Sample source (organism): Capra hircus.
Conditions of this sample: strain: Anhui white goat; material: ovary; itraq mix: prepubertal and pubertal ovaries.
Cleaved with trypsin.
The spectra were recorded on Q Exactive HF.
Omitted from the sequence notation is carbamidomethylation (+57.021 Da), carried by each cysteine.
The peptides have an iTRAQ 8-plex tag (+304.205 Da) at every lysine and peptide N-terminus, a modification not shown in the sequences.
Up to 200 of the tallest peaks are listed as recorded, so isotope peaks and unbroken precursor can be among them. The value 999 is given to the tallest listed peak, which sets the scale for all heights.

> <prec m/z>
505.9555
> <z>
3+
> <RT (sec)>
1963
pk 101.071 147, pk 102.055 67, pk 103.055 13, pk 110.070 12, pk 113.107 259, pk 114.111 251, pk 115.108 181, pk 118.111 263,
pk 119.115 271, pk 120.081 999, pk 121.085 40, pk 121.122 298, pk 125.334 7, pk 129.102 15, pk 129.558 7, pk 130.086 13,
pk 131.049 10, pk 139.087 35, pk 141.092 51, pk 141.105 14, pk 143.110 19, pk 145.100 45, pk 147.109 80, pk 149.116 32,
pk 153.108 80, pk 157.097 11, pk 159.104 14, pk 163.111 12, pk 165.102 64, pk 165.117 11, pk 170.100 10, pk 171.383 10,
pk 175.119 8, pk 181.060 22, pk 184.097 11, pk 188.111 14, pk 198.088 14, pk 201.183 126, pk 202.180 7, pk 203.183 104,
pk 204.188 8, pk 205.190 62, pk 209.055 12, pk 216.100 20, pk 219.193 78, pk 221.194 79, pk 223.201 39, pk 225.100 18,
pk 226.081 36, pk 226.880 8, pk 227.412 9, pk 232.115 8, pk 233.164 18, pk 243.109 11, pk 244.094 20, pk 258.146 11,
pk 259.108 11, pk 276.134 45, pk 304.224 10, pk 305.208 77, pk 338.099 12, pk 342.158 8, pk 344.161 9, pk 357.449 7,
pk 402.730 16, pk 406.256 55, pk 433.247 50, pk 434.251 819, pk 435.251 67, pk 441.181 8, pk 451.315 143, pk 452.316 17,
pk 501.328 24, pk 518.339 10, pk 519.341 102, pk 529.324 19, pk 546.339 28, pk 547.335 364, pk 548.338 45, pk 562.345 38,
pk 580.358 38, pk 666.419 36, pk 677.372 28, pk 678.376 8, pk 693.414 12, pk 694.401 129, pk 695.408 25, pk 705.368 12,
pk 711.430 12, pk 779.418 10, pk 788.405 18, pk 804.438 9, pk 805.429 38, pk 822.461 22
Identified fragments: 451.315: y1 +K | 580.358: y2 +E | 434.251: b1 +E | 547.335: b2 +I | 694.401: b3 +F | 822.461: b4 +Q | 562.345: y2-H2O | 677.372: y3-NH3 | 804.438: y4-H2O | 402.730: y4-H2O^2 | 529.324: b2-H2O | 805.429: b4-NH3 | 406.256: a1 | 519.341: a2 | 243.109: int(QN) | 276.134: int(FQ) | 101.071: imm Q | 102.055: imm E | 305.208: cleaved tag | 113.107: reporter | 114.111: reporter | 115.108: reporter | 118.111: reporter | 119.115: reporter | 121.122: reporter | 435.251: b1 M+1 | 452.316: y1 M+1 | 548.338: b2 M+1 | 678.376: y3-NH3 M+1 | 695.408: b3 M+1
Candidates, best first:
1. EIFQNEK, secure, 99%
Formula: C54[13C]14H110N16[15N]2O20
Theoretical neutral mass: 1514.8554 Da
Mass error: -7.1 ppm
Bonds covered: 6 of 6
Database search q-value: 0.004
Order taken from the database: none